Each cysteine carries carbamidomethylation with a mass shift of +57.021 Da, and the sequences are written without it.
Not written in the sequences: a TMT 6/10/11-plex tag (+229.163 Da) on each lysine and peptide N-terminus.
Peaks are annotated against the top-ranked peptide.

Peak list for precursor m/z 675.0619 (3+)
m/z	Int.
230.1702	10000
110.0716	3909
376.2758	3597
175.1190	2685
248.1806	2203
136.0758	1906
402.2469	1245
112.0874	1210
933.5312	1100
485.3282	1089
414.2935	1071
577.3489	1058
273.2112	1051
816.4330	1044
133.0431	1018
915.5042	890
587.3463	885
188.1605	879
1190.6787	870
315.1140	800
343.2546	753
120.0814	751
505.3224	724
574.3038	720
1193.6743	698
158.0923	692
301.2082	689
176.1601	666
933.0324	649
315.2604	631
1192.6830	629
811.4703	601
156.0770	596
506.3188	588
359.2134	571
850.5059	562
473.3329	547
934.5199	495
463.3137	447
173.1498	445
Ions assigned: 175.1190 (y1 +R); 402.2469 (y3 +NL); 574.3038 (y5 +GD); 816.4330 (y7 +LE); 587.3463 (y8^2 +K); 301.2082 (b1 +A); 414.2935 (b2 +L); 485.3282 (b3 +A); 850.5059 (b6 +HLD); 811.4703 (b11^2); 158.0923 (y1-NH3); 273.2112 (a1); 110.0716 (imm(H)); 112.0874 (imm(R-NH3)); 230.1702 (whole tag)
Match: ALAHLDKLEGDNLR (prob. 99%)
Elemental formula: C83[13C]8H153N23[15N]2O26; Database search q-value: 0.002; Protein: Complement C3 (C3, A0A8C0NYP3); Position in protein: 1245-1258; Precursor neutral mass: 2022.164 Da

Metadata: Biological source: Canis lupus familiaris. The sample: material: blood plasma. Cleaved with trypsin. The instrument was Q Exactive Plus.